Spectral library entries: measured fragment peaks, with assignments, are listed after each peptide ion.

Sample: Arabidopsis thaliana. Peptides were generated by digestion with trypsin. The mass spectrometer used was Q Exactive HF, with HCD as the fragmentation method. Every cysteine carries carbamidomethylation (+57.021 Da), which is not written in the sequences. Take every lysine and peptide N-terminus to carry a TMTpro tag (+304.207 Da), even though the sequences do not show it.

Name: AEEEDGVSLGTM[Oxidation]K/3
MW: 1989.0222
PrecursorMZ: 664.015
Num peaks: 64
102.0554 18 imm(E)
110.0717 7
136.0757 18
169.0972 7
173.1285 13
175.1190 14
201.1234 12
226.1186 11
229.1184 10
230.1702 37
232.1770 9
233.1285 12
242.0773 7
245.0768 8
260.0875 9
267.6820 12 y2-CH4SO++
272.1392 21
272.1718 8
299.6807 11 y2++
300.1341 16
302.0972 6 internal EDG
305.2140 33 cleaved tag
327.1659 6
337.1504 8
337.7118 6
355.1612 18
369.7103 21 y4-H2O++
373.1699 7
376.2514 24 b1
388.2875 22
404.2830 9
415.1609 11
420.2407 23
451.3195 100 y1
505.2943 24 b2
534.3579 15 y2-CH4SO
535.2682 52
538.3525 7
562.3526 9
580.3624 33
598.3557 15 y2
623.3684 8
625.3831 17
634.3358 32 b3
635.4048 8 y3-CH4SO
636.3150 46
646.3788 9
674.4144 11
692.4250 28 y4-CH4SO
699.4041 6 y3
738.4158 7 y4-H2O
743.4258 14
756.4233 20 y4
763.3784 20 b4
782.4760 6
840.4780 39
878.4053 29 b5
885.9570 7
892.5447 6 y6-CH4SO
935.4263 67 b6
1006.5006 8 a7
1034.4951 11 b7
1103.5399 18
1121.5530 8
Match confidence: 0.99

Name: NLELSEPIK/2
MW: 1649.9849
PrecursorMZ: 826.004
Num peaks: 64
173.1500 5
175.1192 12
230.1704 45
232.1773 8
245.1250 3
248.1943 4
305.2144 26 cleaved tag
322.2415 4
373.7397 3
388.2879 8
391.2623 6 a1
405.2781 5
419.2575 46 b1
432.2949 4
433.2729 13
442.1936 6
446.2722 4
450.3177 4
451.3201 67 y1
468.2791 3
504.3475 12 a2
505.3326 6
506.3396 8
532.3423 23 b2
534.3209 9
564.4046 6 y2
633.3891 10 a3
647.4059 10
660.3824 3
660.4543 5
661.3844 60 b3
661.4565 100 y3
712.4447 3
718.3839 45
746.4734 13
772.4885 8 y4-H2O
774.4686 32 b4
790.4989 11 y4
817.5028 6
833.4164 4
833.5080 4 a5
843.4899 8 b5-H2O
861.5002 24 b5
877.5315 18 y5
904.4474 5
932.5392 6
962.5470 10
972.5295 14 b6-H2O
990.5541 34
990.6509 3
1003.5332 6
1004.5139 4
1087.5956 6 b7
1116.6041 3
1119.6613 4 y7
1200.6823 6 b8
1217.6479 6
1421.8335 3
1476.8351 4
1489.7861 5
1490.7819 11
1491.8276 13
1493.8475 18
1494.8480 26
Match confidence: 0.99

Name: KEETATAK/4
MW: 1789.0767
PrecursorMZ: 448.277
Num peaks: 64
101.0716 5
102.0555 11 imm(E)
110.0718 41
112.0874 4
120.0812 3
136.0759 10
143.1182 4
145.0973 14
155.0816 5
158.0927 6
162.0916 7
167.0817 3
173.0922 6
175.1192 21
194.6479 5
230.1706 25
232.1773 6
233.1288 10
246.1565 16
258.1671 3
305.2144 40 cleaved tag
323.2255 9
355.2648 4
360.6859 5
365.2278 4
369.2623 20 b1++
376.2526 4
388.2881 22
404.2827 10
406.2624 4
419.7857 6
431.2581 4
433.7833 25 b2++
434.2561 4
442.3162 4
446.2731 4
450.3178 6
451.3201 100 y1
461.3058 5
468.2787 6
484.3079 9
497.8044 4
498.3054 30 b3++
508.3425 10
522.3579 33 y2
526.8149 6
534.8321 8
538.3533 5
539.8241 17 b4-H2O++
548.3351 7
548.8295 22 b4++
565.3635 5
570.3516 6
584.3482 8 b5++
592.3541 4
592.8538 5
593.3561 7
623.4081 10 y3
625.8659 4 b6-H2O++
739.3586 5
1028.6023 4
1030.6080 5
1031.5880 4
1032.6079 3
Match confidence: 0.99